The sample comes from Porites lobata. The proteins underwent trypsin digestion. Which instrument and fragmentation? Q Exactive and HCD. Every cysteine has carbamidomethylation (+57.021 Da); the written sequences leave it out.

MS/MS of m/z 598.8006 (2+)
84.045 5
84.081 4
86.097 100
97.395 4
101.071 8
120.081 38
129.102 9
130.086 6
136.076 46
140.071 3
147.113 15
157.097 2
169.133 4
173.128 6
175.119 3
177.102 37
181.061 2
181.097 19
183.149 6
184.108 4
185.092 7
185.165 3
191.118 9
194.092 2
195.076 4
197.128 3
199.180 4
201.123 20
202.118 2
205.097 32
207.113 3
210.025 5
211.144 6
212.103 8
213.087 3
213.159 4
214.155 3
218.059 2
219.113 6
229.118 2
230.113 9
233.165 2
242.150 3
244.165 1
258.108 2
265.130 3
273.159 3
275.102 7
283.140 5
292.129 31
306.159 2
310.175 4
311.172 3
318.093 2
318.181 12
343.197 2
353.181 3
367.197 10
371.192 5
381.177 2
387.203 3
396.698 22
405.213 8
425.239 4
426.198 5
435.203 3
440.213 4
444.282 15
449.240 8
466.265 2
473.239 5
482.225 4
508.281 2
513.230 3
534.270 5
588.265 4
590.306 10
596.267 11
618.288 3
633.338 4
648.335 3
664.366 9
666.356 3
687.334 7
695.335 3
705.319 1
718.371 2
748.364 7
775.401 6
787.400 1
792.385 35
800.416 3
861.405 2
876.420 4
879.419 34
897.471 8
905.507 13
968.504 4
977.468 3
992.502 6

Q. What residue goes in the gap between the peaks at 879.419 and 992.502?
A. A difference of 113.083 is observed; it matches leucine or isoleucine (L/I), residue mass 113.084.

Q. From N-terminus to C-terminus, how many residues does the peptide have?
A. The peptide has 11 residues.

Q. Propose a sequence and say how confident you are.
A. GFISPVNDGYK (prob. 0.99)

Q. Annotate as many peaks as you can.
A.
mz,ion
147.113,y1+
310.175,y2+
367.197,y3+
482.225,y4+
596.267,y5+
695.335,y6+
792.385,y7+
396.698,y7++
879.419,y8+
440.213,y8++
992.502,y9+
205.097,b2+
318.181,b3+
405.213,b4+
129.102,y1-H2O+
130.086,y1-NH3+
861.405,y8-H2O+
387.203,b4-H2O+
177.102,a2+
157.097,int. SP-CO
169.133,int. PV-CO
173.128,int. IS-CO
185.092,int. SP
197.128,int. PV
201.123,int. IS
311.172,int. PVN
426.198,int. PVND
84.081,imm(K-NH3)
86.097,imm(L/I)
120.081,imm(F)
136.076,imm(Y)

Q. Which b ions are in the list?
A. b2, b3 and b4.